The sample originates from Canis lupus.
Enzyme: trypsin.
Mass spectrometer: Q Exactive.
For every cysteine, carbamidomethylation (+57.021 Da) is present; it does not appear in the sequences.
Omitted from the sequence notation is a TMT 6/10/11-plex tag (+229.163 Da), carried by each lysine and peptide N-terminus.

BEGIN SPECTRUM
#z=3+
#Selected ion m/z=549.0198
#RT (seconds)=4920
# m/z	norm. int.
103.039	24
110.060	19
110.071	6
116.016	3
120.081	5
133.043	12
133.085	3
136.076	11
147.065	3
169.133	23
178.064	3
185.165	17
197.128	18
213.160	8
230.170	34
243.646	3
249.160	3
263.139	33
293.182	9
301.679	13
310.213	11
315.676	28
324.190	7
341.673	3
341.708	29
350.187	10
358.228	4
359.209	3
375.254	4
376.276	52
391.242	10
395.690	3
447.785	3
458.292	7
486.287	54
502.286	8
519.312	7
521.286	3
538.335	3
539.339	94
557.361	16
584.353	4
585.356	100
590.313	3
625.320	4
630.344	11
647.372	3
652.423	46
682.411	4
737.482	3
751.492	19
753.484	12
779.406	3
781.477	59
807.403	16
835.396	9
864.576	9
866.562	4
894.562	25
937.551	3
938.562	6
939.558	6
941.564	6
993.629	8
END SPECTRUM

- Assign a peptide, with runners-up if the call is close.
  {"AGQVPVLVIYK": "very strong"}

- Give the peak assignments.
  136.076: immonium Y; 169.133: int. VP-CO; 185.165: int. VL-CO; 197.128: int. VP; 213.160: int. VL; 230.170: intact tag; 310.213: int. PVL; 358.228: b(2); 376.276: y(1); 458.292: a(3); 486.287: b(3); 539.339: y(2); 557.361: a(4); 585.356: b(4); 652.423: y(3); 682.411: b(5); 751.492: y(4); 753.484: a(6); 781.477: b(6); 864.576: y(5); 866.562: a(7); 894.562: b(7); 993.629: b(8)

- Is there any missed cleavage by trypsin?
  No.

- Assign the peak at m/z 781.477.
  m/z 781.477, ion b(6), the first 6 residues (AGQVPV), charge 1+.